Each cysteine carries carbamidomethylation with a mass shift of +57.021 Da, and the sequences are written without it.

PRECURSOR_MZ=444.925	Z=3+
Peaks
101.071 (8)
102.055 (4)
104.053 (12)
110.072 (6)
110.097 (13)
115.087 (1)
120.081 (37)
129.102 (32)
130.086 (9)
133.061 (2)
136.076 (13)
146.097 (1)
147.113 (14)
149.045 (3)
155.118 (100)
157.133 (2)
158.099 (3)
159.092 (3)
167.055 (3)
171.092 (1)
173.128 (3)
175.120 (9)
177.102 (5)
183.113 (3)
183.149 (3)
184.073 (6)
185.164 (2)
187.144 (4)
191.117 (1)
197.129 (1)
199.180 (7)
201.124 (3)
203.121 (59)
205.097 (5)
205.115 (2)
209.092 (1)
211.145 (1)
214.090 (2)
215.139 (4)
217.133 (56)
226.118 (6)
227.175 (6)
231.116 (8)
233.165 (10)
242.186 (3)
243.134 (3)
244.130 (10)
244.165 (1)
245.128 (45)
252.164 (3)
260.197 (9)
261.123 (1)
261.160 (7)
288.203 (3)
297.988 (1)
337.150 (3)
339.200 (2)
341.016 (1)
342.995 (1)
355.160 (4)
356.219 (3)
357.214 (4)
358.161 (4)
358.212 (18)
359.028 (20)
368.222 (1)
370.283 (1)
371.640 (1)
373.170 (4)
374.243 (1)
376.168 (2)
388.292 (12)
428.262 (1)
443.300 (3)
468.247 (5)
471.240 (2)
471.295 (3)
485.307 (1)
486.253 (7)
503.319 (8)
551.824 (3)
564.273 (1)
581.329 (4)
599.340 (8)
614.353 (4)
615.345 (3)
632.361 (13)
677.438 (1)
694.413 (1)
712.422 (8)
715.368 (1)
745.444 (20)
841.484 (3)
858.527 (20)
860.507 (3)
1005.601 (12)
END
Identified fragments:
102.06	Imm-E
104.05	Imm-M
120.08	Imm-F
129.10	y1-H2O
130.09	y1-NH3
147.11	y1
203.12	a2
231.12	b2
242.19	y2-H2O
252.16	y4++
260.20	y2
355.16	int(EDK-H2O)
356.22	int(LLE)
357.21	int(DKL)
358.16	int(LED)
358.21	int(PFL)
368.22	y9+++
370.28	y3-H2O
373.17	int(EDK)
374.24	int(FLL)
376.17	int(MPF)
388.29	y3
471.30	int(PFLL)
485.31	y4-H2O
486.25	int(LEDK)
503.32	y4
551.82	y9++
614.35	y5-H2O
632.36	y5
715.37	int(PFLLED)
745.44	y6
858.53	y7
1005.60	y8
Candidate: VMPFLLEDKLK - 0.99
Modifications: none
Chemical formula: C63H105N13O16S
Monoisotopic mass: 1331.7523 Da
Cleavages seen: 9 of 10
Protein match: D-lactate dehydratase (NCU06603, Q7S9R2)
Protein positions: 180-190
Protein's organism: Neurospora crassa
Neutral mass: 1331.753 Da

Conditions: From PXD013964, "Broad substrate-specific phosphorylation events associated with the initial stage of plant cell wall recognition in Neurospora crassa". Species: Neurospora crassa. Proteolysis: trypsin. Instrument used: Q Exactive.